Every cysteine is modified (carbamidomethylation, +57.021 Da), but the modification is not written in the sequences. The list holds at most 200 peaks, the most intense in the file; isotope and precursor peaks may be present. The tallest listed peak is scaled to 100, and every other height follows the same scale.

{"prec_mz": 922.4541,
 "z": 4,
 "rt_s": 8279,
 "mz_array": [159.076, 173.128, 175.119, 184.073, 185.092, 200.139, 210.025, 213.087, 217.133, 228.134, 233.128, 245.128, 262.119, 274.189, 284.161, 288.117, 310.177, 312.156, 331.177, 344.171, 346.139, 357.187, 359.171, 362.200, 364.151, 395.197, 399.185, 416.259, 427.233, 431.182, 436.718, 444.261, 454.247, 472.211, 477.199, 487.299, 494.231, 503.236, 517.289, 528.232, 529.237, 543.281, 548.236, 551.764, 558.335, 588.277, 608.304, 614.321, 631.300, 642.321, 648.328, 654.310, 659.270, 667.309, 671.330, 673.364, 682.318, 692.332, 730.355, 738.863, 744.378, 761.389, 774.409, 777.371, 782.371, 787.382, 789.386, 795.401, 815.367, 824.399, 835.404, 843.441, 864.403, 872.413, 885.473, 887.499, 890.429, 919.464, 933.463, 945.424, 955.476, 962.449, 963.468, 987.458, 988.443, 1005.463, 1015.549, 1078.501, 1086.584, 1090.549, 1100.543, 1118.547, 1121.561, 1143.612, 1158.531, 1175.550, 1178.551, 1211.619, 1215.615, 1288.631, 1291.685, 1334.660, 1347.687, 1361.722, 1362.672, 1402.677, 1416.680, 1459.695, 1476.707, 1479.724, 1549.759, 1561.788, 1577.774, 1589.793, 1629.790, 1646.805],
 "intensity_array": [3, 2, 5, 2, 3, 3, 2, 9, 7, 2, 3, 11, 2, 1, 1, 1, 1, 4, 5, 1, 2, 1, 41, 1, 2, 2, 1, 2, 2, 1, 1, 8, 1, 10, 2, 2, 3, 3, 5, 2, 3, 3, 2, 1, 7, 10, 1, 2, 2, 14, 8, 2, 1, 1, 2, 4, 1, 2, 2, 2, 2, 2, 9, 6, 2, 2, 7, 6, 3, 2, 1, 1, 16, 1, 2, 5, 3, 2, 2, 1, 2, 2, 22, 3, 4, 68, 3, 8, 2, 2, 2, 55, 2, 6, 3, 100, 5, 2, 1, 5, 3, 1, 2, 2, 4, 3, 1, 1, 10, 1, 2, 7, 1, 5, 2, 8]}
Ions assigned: 175.12 [y1 +R], 274.19 [y2 +V], 416.26 [y4 +AA], 487.30 [y5 +A], 558.34 [y6 +A], 673.36 [y7 +D], 774.41 [y8 +T], 887.50 [y9 +L], 1015.55 [y10 +Q], 1086.58 [y11 +A], 1143.61 [y12 +G], 1361.72 [y14 +AF], 1577.77 [y16 +SE], 789.39 [y16^2+], 919.46 [y18^2+ +PY], 543.28 [b5], 671.33 [b6 +Q], 962.45 [b8 +QY], 654.31 [b6-NH3], 782.37 [b7-NH3], 945.42 [b8-NH3], 173.13 [a2]
Sequence: SLDNLQQYAQTTSQSLAPYSEAFGAQLTDAAAAVR (prob. 0.90)
Mods: none | Error: +0.4 ppm | Cleavages seen: 17 of 34 | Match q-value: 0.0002 | From protein: Apolipoprotein A-I (APOA1, B5XBH3) | Location: 69-103 | Organism: Salmo salar | Precursor neutral mass: 3685.787 Da | Peptide ends: one end was not made by the enzyme

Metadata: Sample from Salmo salar. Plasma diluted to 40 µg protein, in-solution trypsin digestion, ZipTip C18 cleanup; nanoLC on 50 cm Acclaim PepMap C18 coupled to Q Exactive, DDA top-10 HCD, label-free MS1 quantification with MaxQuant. Sample conditions: material: blood plasma. Proteolysis: trypsin. Which instrument? Q Exactive.